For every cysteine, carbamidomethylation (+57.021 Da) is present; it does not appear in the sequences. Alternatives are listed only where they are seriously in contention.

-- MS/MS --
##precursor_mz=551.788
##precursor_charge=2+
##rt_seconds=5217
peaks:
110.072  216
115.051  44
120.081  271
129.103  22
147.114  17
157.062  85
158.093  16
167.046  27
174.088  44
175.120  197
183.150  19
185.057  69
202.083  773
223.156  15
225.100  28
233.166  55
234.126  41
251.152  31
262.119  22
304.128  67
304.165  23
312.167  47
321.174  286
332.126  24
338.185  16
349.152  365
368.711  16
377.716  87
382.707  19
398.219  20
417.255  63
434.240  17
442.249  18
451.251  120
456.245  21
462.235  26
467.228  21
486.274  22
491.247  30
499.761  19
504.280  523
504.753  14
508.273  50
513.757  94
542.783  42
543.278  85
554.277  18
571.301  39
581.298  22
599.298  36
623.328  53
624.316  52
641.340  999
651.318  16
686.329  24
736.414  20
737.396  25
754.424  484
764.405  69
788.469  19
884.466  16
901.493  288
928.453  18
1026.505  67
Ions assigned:
* 175.120 = y1 +R
* 304.165 = y2 +E
* 504.280 = y4 +SL
* 641.340 = y5 +H
* 321.174 = y5²⁺
* 754.424 = y6 +L
* 377.716 = y6²⁺
* 901.493 = y7 +F
* 451.251 = y7²⁺
* 508.273 = y8²⁺ +N
* 202.083 = b2 +SN
* 349.152 = b3 +F
* 462.235 = b4 +L
* 599.298 = b5 +H
* 686.329 = b6 +S
* 928.453 = b8 +LE
* 158.093 = y1-NH3
* 486.274 = y4-H2O
* 623.328 = y5-H2O
* 624.316 = y5-NH3
* 312.167 = y5-H2O²⁺
* 736.414 = y6-H2O
* 737.396 = y6-NH3
* 368.711 = y6-H2O²⁺
* 884.466 = y7-NH3
* 442.249 = y7-H2O²⁺
* 499.761 = y8-NH3²⁺
* 185.057 = b2-NH3
* 332.126 = b3-NH3
* 174.088 = a2
* 434.240 = a4
* 571.301 = a5
* 542.783 = precursor-H2O²⁺
* 543.278 = precursor-NH3²⁺
* 223.156 = int(LH-CO)
* 225.100 = int(HS)
* 234.126 = int(NF-CO)
* 251.152 = int(LH)
* 262.119 = int(NF)
* 338.185 = int(LHS)
* 398.219 = int(FLH)
* 467.228 = int(HSLE)
* 110.072 = imm H
* 120.081 = imm F
Peptide candidates:
  SNFLHSLER | high
Protein match: Acetyl-CoA carboxylase 1 (ACACA, Q13085)
Stretches of unproven order: none

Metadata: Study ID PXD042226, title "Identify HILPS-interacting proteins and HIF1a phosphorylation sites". The sample was obtained from Homo sapiens. Conditions of this sample: material: RNA pull-down eluate; treatment: bait: biotinylated sense HILPS RNA. The peptides come from proteins digested with trypsin. For these measurements the instrument was Q Exactive and fragmentation was done by HCD.